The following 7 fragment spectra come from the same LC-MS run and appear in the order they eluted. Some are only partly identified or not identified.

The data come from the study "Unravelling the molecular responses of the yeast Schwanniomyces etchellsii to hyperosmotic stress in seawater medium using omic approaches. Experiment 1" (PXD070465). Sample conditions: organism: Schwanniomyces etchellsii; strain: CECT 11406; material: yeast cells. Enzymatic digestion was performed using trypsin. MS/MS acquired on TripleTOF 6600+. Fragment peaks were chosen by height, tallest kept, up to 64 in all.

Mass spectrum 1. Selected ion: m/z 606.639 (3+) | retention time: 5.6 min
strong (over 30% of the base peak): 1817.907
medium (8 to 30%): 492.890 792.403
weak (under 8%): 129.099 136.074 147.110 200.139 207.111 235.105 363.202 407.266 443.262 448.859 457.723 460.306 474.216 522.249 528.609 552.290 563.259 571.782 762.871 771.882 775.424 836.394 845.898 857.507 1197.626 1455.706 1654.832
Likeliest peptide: YAKEEHREVIEASEK 99%
Modified residues: none
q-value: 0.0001
Marked peaks:
136.074 → imm(Y)
147.110 → y_1
207.111 → a_2
235.105 → b_2
363.202 → b_3
457.723 → b_7²⁺
522.249 → b_8²⁺
563.259 → y_5
571.782 → b_9²⁺
762.871 → b_13-H2O²⁺
771.882 → b_13²⁺
775.424 → y_7
792.403 → y_13²⁺
836.394 → b_14²⁺
1197.626 → y_10
1455.706 → b_12
1654.832 → y_14
1817.907 → precursor

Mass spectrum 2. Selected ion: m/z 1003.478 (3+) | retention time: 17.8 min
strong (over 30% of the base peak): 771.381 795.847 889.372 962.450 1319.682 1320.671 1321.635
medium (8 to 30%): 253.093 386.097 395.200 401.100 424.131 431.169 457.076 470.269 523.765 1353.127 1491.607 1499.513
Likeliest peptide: SGIHHFNTHTDEDVVPLFTKDPDGSSR 60%
Marked peaks:
395.200 → b_4
795.847 → b_14²⁺
962.450 → y_9
1319.682 → y_12
1321.635 → b_24-H2O²⁺
1491.607 → b_13

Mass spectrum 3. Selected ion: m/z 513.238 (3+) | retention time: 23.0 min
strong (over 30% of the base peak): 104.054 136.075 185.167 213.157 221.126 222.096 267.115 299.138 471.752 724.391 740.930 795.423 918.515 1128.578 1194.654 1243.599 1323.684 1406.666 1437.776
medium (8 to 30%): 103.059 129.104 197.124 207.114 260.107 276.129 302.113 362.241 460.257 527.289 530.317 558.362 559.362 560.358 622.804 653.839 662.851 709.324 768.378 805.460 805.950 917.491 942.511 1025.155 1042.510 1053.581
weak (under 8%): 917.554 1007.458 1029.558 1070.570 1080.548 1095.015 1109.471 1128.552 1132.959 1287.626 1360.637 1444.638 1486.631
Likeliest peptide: MYDWFAGHQNLR 99%
Modified residues: none
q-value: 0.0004
Marked peaks:
104.054 → imm(M)
136.075 → imm(Y)
267.115 → a_2
471.752 → y_8²⁺
724.391 → y_6
795.423 → y_7
1128.578 → y_9
1243.599 → y_10
1406.666 → y_11

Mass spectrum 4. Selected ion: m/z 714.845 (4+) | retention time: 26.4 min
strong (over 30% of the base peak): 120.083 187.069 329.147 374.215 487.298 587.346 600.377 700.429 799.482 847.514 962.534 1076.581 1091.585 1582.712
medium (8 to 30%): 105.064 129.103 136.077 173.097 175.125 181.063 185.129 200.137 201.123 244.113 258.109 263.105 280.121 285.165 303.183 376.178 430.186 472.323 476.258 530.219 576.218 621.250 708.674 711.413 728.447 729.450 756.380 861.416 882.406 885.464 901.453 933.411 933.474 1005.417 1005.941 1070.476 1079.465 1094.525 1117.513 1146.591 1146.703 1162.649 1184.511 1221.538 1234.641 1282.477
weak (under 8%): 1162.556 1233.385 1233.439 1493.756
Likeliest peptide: SQKYSDGFM[Oxidation]IHSGQPTNDFIDIAIR 90%
Modified residues: oxidation on M9
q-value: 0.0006
Marked peaks:
120.083 → imm(F)
136.077 → imm(Y)
472.323 → y_4
587.346 → y_5
700.429 → y_6
847.514 → y_7
962.534 → y_8
1005.417 → b_18²⁺
1070.476 → b_19-NH3²⁺
1076.581 → y_9
1184.511 → b_21-NH3²⁺
1582.712 → b_14

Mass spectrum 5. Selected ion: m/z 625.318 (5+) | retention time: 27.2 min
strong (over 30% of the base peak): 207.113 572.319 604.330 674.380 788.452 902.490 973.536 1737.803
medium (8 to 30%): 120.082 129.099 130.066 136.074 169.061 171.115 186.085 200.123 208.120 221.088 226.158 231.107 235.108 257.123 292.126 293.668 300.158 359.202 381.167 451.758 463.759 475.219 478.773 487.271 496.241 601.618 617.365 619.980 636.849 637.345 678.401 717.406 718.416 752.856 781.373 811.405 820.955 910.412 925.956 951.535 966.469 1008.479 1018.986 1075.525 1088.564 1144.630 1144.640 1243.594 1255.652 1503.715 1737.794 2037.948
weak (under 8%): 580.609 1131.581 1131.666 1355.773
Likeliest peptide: AYGWHTIHIKEGDNDLEGIANAIEEAKK 90%
Modified residues: none
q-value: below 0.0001
Marked peaks:
136.074 → imm(Y)
207.113 → a_2
235.108 → b_2
257.123 → internal ANA
292.126 → b_3
293.668 → y_5-H2O²⁺
300.158 → internal LEG
381.167 → internal GWH
451.758 → y_8²⁺
487.271 → y_9²⁺
572.319 → y_11²⁺
604.330 → y_5
636.849 → y_12²⁺
717.406 → y_6
788.452 → y_7
902.490 → y_8
925.956 → b_16²⁺
966.469 → b_8
973.536 → y_9
1018.986 → b_18²⁺
1075.525 → b_19²⁺
1255.652 → y_12-NH3
1737.794 → b_15

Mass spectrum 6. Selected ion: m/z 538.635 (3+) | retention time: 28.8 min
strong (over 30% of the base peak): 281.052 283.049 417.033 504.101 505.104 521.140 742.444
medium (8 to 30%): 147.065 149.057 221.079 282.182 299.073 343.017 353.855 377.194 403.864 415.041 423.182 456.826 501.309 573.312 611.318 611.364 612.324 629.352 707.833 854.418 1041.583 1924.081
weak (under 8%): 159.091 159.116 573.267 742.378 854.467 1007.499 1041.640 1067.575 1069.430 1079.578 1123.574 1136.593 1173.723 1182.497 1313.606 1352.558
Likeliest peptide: AATVTEWILQPAVSK 60%
Marked peaks:
159.091 → imm(W)
501.309 → y_5
612.324 → y_6-NH3
629.352 → y_6
742.444 → y_7

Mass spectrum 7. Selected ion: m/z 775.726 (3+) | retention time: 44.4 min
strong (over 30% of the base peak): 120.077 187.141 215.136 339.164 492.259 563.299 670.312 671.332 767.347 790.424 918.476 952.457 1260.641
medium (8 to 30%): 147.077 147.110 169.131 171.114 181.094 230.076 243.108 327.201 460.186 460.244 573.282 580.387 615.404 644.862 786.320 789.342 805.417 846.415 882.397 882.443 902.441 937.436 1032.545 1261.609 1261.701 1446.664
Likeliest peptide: TINTNFNFLNDIQNLASVMR 90%
Modified residues: none
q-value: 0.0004
Marked peaks:
187.141 → a_2
215.136 → b_2
230.076 → internal ND
243.108 → internal QN
492.259 → y_4
563.299 → y_5
790.424 → y_7
882.443 → y_15-H2O²⁺
918.476 → y_8
952.457 → b_8
1260.641 → y_11